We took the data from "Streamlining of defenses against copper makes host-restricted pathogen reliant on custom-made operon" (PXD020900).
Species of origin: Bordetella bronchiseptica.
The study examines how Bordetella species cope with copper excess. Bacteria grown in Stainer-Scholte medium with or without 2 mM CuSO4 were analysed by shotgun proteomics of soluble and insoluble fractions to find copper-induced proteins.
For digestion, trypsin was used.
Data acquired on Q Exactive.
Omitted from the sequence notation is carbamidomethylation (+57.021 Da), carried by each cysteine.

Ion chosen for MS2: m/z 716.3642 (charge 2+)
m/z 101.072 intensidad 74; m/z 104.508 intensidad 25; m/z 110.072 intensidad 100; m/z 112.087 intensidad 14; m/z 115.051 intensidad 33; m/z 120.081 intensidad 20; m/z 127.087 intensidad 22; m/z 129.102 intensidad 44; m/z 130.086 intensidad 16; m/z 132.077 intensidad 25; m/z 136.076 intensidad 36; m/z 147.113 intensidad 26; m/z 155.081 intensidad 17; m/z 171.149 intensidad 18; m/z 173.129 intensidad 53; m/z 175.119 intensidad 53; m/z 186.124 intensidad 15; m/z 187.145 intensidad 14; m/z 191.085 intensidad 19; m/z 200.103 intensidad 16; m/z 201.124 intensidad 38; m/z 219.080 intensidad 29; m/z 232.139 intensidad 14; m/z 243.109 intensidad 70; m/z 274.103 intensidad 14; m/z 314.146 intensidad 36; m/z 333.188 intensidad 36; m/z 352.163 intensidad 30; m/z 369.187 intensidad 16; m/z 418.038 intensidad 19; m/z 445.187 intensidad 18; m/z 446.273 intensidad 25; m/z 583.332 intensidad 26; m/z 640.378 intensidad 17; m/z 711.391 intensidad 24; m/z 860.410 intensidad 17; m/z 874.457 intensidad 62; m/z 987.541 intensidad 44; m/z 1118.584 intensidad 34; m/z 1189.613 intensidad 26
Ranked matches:
#1 GGQAMIYQHITGR: 99%
Elemental formula: C61H98N20O18S; Matched intensity: 60%; Cleavages seen: 11 of 12; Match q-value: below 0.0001; Protein: N-acetyltransferase YedL (L490_2005, A0ABR4RB38); Residues the ladder does not order: none
What each peak is:
175.119,y1
232.139,y2
333.188,y3
446.273,y4
583.332,y5
711.391,y6
874.457,y7
987.541,y8
1118.584,y9
1189.613,y10
115.051,b2
243.109,b3
314.146,b4
445.187,b5
200.103,QA internal
101.072,imm(Q)
110.072,imm(H)
112.087,imm(R-NH3)
136.076,imm(Y)